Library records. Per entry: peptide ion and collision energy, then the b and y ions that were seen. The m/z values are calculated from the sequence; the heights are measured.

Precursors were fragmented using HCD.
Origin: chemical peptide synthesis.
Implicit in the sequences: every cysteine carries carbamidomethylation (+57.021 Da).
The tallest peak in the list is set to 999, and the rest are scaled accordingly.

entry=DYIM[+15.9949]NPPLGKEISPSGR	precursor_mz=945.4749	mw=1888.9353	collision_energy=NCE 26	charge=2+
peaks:
175.1190 [61] (y1),
279.0975 [157] (b2),
392.1816 [233] (b3),
416.2252 [330] (y4),
503.2572 [265] (y5),
539.2170 [282] (b4),
616.3413 [78] (y6),
619.3486 [748] (y12²⁺),
653.2599 [259] (b5),
676.3701 [281] (y13²⁺),
745.3839 [256] (y7),
749.8878 [494] (y14²⁺),
806.4298 [388] (y15²⁺),
887.9614 [703] (y16²⁺),
930.5003 [312] (y9),
1140.6372 [286] (y11),
1237.6899 [999] (y12),
1351.7328 [262] (y13),
1387.6926 [136] (b12)
//

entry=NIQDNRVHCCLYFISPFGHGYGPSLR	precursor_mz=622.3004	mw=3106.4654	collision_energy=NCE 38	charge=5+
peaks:
175.1190 [400] (y1),
228.1343 [194] (b2),
236.6475 [37] (y4²⁺),
288.2030 [28] (y2),
356.1928 [47] (b3),
371.1855 [31] (b6²⁺),
375.2350 [64] (y3),
396.5367 [76] (y11³⁺),
433.1890 [36] (b10³⁺),
443.7301 [384] (y8²⁺),
472.2408 [217] (y9²⁺),
489.2492 [140] (b8²⁺),
529.3093 [418] (y5),
545.7751 [307] (y10²⁺),
569.2645 [231] (b9²⁺),
594.3015 [784] (y11²⁺),
637.8174 [453] (y12²⁺),
649.2798 [654] (b10²⁺),
694.3595 [88] (y13²⁺),
705.8219 [546] (b11²⁺),
741.3638 [74] (b6),
749.3940 [999] (y7),
787.3536 [256] (b12²⁺),
840.4323 [133] (b7),
886.4530 [220] (y8),
943.4744 [375] (y9),
977.4911 [183] (b8),
1090.5428 [215] (y10),
1187.5956 [92] (y11),
1274.6277 [35] (y12)
//

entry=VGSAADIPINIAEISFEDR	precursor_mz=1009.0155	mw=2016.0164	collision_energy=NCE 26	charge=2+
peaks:
175.1190 [24] (y1),
244.1292 [8] (b3),
290.1459 [7] (y2),
315.1663 [11] (b4),
386.2034 [23] (b5),
419.1885 [10] (y3),
501.2303 [142] (b6),
566.2569 [18] (y4),
614.3144 [185] (b7),
653.2889 [92] (y5),
702.3619 [52] (y12²⁺),
711.3672 [17] (b8),
758.9039 [31] (y13²⁺),
766.3730 [35] (y6),
824.4512 [19] (b9),
895.4156 [38] (y7),
938.4942 [11] (b10),
966.4527 [110] (y8),
1051.5782 [32] (b11),
1079.5367 [31] (y9),
1193.5797 [57] (y10),
1251.6580 [17] (b13),
1306.6637 [29] (y11),
1364.7421 [10] (b14),
1403.7166 [999] (y12),
1516.8005 [54] (y13),
1631.8275 [55] (y14),
1702.8646 [21] (y15)
//

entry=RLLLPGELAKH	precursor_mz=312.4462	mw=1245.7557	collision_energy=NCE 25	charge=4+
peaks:
156.0768 [370] (y1),
251.1414 [194] (y7³⁺),
270.1924 [165] (b2),
284.1717 [26] (y2),
327.6821 [48] (y6²⁺),
355.2088 [42] (y3),
376.2085 [652] (y7²⁺),
383.2765 [999] (b3),
432.7505 [9] (y8²⁺),
468.2929 [23] (y4),
496.3606 [74] (b4),
597.3355 [59] (y5),
654.3569 [173] (y6),
751.4097 [8] (y7)
//

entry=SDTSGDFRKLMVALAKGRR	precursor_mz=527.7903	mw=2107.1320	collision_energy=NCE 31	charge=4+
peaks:
175.1190 [55] (y1),
194.6244 [3] (y3²⁺),
203.0663 [299] (b2),
258.6719 [6] (y4²⁺),
294.1904 [8] (y5²⁺),
304.1139 [53] (b3),
350.7325 [10] (y6²⁺),
372.2341 [4] (y10³⁺),
386.2510 [15] (y7²⁺),
388.2415 [19] (y3),
391.1460 [4] (b4),
414.9324 [2] (y11³⁺),
435.7852 [23] (y8²⁺),
466.9661 [6] (y12³⁺),
501.3055 [50] (y9²⁺),
515.9890 [458] (y13³⁺),
554.3312 [27] (y14³⁺),
557.8475 [23] (y10²⁺),
563.1943 [3] (b6),
573.3384 [281] (y15³⁺),
587.3736 [12] (y5),
602.3491 [556] (y16³⁺),
621.8950 [14] (y11²⁺),
636.0316 [999] (y17³⁺),
645.3474 [7] (b18³⁺),
674.3740 [187] (y18³⁺),
700.4576 [3] (y6),
994.4589 [2] (b9)
//

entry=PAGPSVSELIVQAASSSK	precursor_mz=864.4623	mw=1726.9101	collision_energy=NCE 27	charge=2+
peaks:
147.1128 [106] (y1),
169.0972 [290] (b2),
226.1186 [391] (b3),
234.1448 [155] (y2),
321.1768 [207] (y3),
323.1714 [189] (b4),
408.2089 [446] (y4),
410.2034 [199] (b5),
479.2460 [314] (y5),
509.2718 [320] (b6),
550.2831 [406] (y6),
596.3038 [124] (b7),
678.3417 [452] (y7),
725.3464 [142] (b8),
751.9067 [236] (y15²⁺),
777.4101 [728] (y8),
780.4174 [447] (y16²⁺),
815.9360 [148] (y17²⁺),
838.4305 [240] (b9),
890.4942 [518] (y9),
951.5146 [258] (b10),
1003.5782 [322] (y10),
1050.5830 [171] (b11),
1132.6208 [263] (y11),
1178.6416 [80] (b12),
1219.6528 [999] (y12),
1249.6787 [53] (b13),
1318.7213 [136] (y13),
1320.7158 [109] (b14),
1405.7533 [101] (y14),
1407.7478 [41] (b15),
1502.8060 [114] (y15),
1559.8275 [130] (y16),
1630.8646 [46] (y17)
//

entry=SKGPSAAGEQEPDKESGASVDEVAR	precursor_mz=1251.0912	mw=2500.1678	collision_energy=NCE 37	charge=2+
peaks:
175.1190 [155] (y1),
345.2245 [149] (y3),
474.2671 [651] (y4),
528.2776 [111] (b6),
589.2940 [124] (y5),
688.3624 [95] (y6),
775.3945 [193] (y7),
903.4531 [141] (y9),
951.9374 [118] (y18²⁺),
987.4560 [158] (y19²⁺),
990.4850 [402] (y10),
1014.4612 [82] (b21²⁺),
1042.4800 [209] (b11),
1115.0170 [122] (y22²⁺),
1119.5277 [255] (y11),
1143.5277 [346] (y23²⁺),
1247.6227 [545] (y12),
1459.7023 [999] (y14),
1588.7449 [104] (y15),
1902.8676 [165] (y18),
1973.9047 [160] (y19)
//

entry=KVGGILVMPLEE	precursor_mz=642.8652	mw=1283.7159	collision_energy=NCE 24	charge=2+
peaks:
148.0604 [365] (y1),
228.1707 [23] (b2),
277.1030 [331] (y2),
285.1921 [6] (b3),
334.2287 [7] (b7²⁺),
390.1871 [40] (y3),
399.7489 [60] (b8²⁺),
448.2753 [269] (b9²⁺),
455.2976 [140] (b5),
487.2399 [999] (y4),
504.8174 [88] (b10²⁺),
568.3817 [91] (b6),
569.3386 [237] (b11²⁺),
618.2803 [424] (y5),
667.4501 [486] (b7),
717.3488 [17] (y6),
798.4906 [939] (b8),
830.4328 [40] (y7),
895.5434 [24] (b9),
943.5169 [3] (y8),
1008.6274 [436] (b10),
1057.5598 [7] (y10),
1137.6700 [188] (b11)
//

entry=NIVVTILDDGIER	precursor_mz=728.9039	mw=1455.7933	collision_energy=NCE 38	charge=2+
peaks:
175.1190 [419] (y1),
228.1343 [974] (b2),
304.1616 [51] (y2),
327.2027 [585] (b3),
426.2711 [28] (b4),
474.2671 [999] (y4),
589.2940 [553] (y5),
704.3210 [226] (y6),
817.4050 [362] (y7),
930.4891 [209] (y8),
1031.5367 [536] (y9),
1130.6052 [482] (y10),
1229.6736 [346] (y11)
//

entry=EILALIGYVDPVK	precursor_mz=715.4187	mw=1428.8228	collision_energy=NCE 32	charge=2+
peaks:
147.1128 [96] (y1),
243.1339 [447] (b2),
246.1812 [26] (y2),
343.2340 [666] (y3),
356.2180 [292] (b3),
427.2551 [480] (b4),
458.2609 [220] (y4),
540.3392 [196] (b5),
557.3293 [103] (y5),
653.4232 [19] (b6),
720.3926 [147] (y6),
777.4141 [999] (y7),
890.4982 [699] (y8),
1003.5823 [374] (y9),
1074.6194 [328] (y10),
1187.7035 [231] (y11)
//

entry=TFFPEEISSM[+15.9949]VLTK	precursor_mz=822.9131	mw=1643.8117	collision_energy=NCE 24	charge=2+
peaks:
147.1128 [19] (y1),
248.1605 [54] (y2),
249.1234 [565] (b2),
361.2445 [29] (y3),
396.1918 [169] (b3),
460.3130 [13] (y4),
493.2445 [9] (b4),
576.7945 [4] (y10²⁺),
607.3484 [11] (y5),
622.2871 [9] (b5),
625.3209 [999] (y11²⁺),
694.3804 [41] (y6),
698.8550 [760] (y12²⁺),
751.3297 [24] (b6),
772.3893 [3] (y13²⁺),
781.4124 [134] (y7),
864.4138 [21] (b7),
894.4965 [74] (y8),
951.4458 [3] (b8),
1023.5391 [62] (y9),
1038.4779 [2] (b9),
1152.5817 [45] (y10),
1249.6344 [465] (y11),
1284.5817 [7] (b11),
1396.7029 [64] (y12),
1498.7134 [2] (b13)
//

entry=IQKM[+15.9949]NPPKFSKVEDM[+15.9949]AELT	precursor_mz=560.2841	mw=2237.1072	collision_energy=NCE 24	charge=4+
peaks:
120.0655 [666] (y1),
233.1496 [125] (y2),
242.1499 [87] (b2),
472.2674 [11] (b12³⁺),
477.2655 [11] (b8²⁺),
515.2816 [14] (b13³⁺),
550.7997 [96] (b9²⁺),
594.3157 [15] (b10²⁺),
602.6357 [54] (b15³⁺),
626.3147 [239] (b16³⁺),
631.3232 [32] (b5),
666.3288 [11] (y17³⁺),
669.3289 [999] (b17³⁺),
707.0236 [512] (b18³⁺),
707.3502 [571] (y12²⁺),
707.8974 [17] (b12²⁺),
772.4187 [30] (b13²⁺),
1003.4897 [101] (b17²⁺)
//

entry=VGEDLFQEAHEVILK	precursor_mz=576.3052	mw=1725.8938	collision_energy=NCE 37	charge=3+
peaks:
147.1128 [999] (y1),
157.0972 [489] (b2),
260.1969 [718] (y2),
286.1397 [142] (b3),
373.2809 [223] (y3),
472.3493 [307] (y4),
533.7982 [160] (y9²⁺),
601.3920 [207] (y5),
607.3324 [307] (y10²⁺),
663.8745 [128] (y11²⁺),
738.4509 [336] (y6),
809.4880 [422] (y7),
814.4199 [174] (y14²⁺),
938.5306 [462] (y8),
1066.5891 [378] (y9),
1213.6576 [322] (y10),
1255.5590 [137] (b11)
//

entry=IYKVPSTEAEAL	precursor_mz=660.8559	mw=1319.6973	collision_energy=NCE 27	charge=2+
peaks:
132.1019 [478] (y1),
203.1390 [909] (y2),
277.1547 [396] (b2),
332.1816 [107] (y3),
403.2187 [65] (y4),
405.2496 [270] (b3),
459.7502 [204] (b8²⁺),
495.2687 [591] (b9²⁺),
504.3181 [999] (b4),
559.7900 [905] (b10²⁺),
595.3086 [400] (b11²⁺),
601.3708 [96] (b5),
604.3139 [47] (y11²⁺),
688.4028 [49] (b6),
789.4505 [118] (b7),
817.3938 [744] (y8),
916.4622 [235] (y9),
918.4931 [366] (b8),
989.5302 [428] (b9),
1044.5571 [590] (y10),
1118.5729 [748] (b10),
1189.6100 [296] (b11),
1207.6205 [234] (y11)
//